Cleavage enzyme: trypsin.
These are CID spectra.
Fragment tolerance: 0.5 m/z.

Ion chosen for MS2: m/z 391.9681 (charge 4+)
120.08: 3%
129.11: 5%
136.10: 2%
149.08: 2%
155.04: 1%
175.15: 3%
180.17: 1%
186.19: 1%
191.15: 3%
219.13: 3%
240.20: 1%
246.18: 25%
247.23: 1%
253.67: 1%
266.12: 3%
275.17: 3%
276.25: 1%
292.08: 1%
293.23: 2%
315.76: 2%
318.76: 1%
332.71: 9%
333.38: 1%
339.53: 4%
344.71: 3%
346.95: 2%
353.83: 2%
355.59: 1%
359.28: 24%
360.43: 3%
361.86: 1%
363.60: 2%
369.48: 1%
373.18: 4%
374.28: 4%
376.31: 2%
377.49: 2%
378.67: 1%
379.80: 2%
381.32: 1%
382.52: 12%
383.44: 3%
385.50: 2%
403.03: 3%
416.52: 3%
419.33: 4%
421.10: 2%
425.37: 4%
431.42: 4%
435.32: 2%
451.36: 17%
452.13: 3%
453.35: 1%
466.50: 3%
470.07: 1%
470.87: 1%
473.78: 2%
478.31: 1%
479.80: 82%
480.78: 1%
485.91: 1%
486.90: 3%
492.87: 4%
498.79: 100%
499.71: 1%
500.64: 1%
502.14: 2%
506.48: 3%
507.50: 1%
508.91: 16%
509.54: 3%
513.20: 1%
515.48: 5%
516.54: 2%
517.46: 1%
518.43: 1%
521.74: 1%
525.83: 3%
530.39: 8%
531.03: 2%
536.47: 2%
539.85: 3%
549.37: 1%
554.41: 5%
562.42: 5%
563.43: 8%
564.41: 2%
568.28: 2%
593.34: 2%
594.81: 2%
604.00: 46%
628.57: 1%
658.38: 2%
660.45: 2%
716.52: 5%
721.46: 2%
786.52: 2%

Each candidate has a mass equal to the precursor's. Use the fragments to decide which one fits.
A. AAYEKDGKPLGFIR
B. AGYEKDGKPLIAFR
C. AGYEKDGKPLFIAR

C, which is AGYEKDGKPLFIAR. A count of matched b and y ions gives 9 for A, 22 for B and 28 for C.

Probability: 99%
Peak annotations:
- 120.08: F immonium
- 129.11: b(2)
- 175.15: y(1)
- 246.18: y(2)
- 332.71: b(6)++
- 359.28: y(3)
- 360.43: y(3) isotope
- 382.52: y(10)+++
- 451.36: y(8)++
- 479.80: y(12)+++
- 498.79: y(13)+++
- 506.48: y(4)
- 507.50: y(4) isotope
- 508.91: y(9)++
- 530.39: b(10)++
- 604.00: b(11)++
- 716.52: y(6)
- 721.46: b(7)